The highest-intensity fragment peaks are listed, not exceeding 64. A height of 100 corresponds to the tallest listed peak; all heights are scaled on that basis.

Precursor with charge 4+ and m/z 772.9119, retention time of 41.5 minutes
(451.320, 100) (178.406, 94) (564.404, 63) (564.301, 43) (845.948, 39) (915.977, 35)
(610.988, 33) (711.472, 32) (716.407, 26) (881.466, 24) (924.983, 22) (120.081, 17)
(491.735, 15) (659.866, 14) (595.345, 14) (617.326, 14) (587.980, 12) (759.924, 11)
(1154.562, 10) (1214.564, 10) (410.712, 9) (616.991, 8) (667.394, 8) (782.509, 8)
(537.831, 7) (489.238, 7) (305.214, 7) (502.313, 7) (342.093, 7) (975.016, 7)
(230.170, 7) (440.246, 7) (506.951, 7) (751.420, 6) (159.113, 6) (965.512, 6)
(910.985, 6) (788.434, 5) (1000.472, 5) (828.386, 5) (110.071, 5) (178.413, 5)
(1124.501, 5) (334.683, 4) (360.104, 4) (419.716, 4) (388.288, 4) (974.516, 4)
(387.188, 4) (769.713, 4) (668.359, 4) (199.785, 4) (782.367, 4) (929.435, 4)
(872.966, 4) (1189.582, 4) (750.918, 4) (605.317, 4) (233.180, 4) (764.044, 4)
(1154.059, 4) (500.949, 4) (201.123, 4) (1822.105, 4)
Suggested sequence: [TMTpro]-K[TMTpro]HEADELSGDASVEDDAFIK[TMTpro] (confident, 99%)
Modifications: a TMTpro tag on the N-terminus, a TMTpro tag on K1 and a TMTpro tag on K20
Chemical formula: C116[13C]21H217N27[15N]6O46
Precursor error: +0.1 ppm
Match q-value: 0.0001
Neutral mass: 3087.618 Da
Identified fragments: 451.320 is y1 | 564.404 is y2 | 564.301 is b10^3 | 845.948 is b10^2 | 915.977 is b12-18^2 | 711.472 is y3 | 716.407 is b7^2 | 881.466 is b11^2 | 924.983 is b12^2 | 120.081 is imm(F) | 659.866 is b6^2 | 595.345 is b5^2 | 617.326 is b12^3 isotope | 587.980 is b11^3 | 759.924 is b8^2 | 616.991 is b12^3 | 782.509 is y4 | 537.831 is b4^2 | 305.214 is tag ion | 502.313 is b3^2 | 342.093 is int. EDD-18 | 975.016 is b13^2 isotope | 440.246 is b6^3 | 506.951 is b8^3 | 751.420 is b8-18^2 isotope | 965.512 is b13-18^2 | 788.434 is b9^2 | 110.071 is imm(H) | 360.104 is int. EDD | 974.516 is b13^2 | 387.188 is int. ELSG | 769.713 is b16^3 | 1189.582 is b17^2 | 750.918 is b8-18^2 | 1154.059 is b16^2 | 201.123 is int. LS

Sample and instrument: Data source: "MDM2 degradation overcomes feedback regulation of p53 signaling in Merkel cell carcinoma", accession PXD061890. Species of origin: Homo sapiens. The proteins underwent trypsin digestion. The fragmentation method was HCD, and the measurements were made on Orbitrap Fusion Lumos.